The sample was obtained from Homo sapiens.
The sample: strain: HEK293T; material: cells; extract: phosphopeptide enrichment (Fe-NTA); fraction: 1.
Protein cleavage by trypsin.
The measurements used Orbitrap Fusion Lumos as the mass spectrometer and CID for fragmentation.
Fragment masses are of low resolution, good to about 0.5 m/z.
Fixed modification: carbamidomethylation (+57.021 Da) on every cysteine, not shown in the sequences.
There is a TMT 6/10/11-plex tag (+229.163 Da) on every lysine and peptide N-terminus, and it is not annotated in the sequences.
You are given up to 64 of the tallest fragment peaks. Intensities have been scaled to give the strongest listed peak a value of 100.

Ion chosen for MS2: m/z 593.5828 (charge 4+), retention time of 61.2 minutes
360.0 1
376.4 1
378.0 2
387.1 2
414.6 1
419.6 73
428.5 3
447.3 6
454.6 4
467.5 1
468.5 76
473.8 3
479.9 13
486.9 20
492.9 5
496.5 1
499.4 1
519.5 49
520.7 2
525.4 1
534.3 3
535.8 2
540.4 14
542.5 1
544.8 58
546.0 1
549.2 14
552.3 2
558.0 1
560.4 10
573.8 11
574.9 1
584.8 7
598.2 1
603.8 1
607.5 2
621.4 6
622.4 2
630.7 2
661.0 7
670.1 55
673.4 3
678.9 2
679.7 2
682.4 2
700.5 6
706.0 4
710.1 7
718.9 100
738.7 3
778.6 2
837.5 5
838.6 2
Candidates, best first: {"VAVVRT(ph)PPKS(ph)PSSAK": "80%", "VAVVRTPPKS(ph)PS(ph)SAK": "5%"}
Positional isomers that this scan does not fully resolve.
Source protein: Microtubule-associated protein tau (MAPT, P10636)
Location: 543-557
Protein's organism: Homo sapiens
Peaks accounted for under the best match:
* 419.6 = b6-H3PO4²⁺
* 468.5 = b6²⁺
* 479.9 = y9³⁺
* 519.5 = b10-H3PO4³⁺
* 534.3 = y3
* 540.4 = y10³⁺
* 670.1 = y9-H3PO4²⁺ or y8²⁺
* 718.9 = y9²⁺
* 837.5 = b6-H3PO4
* 838.6 = b6-H3PO4+i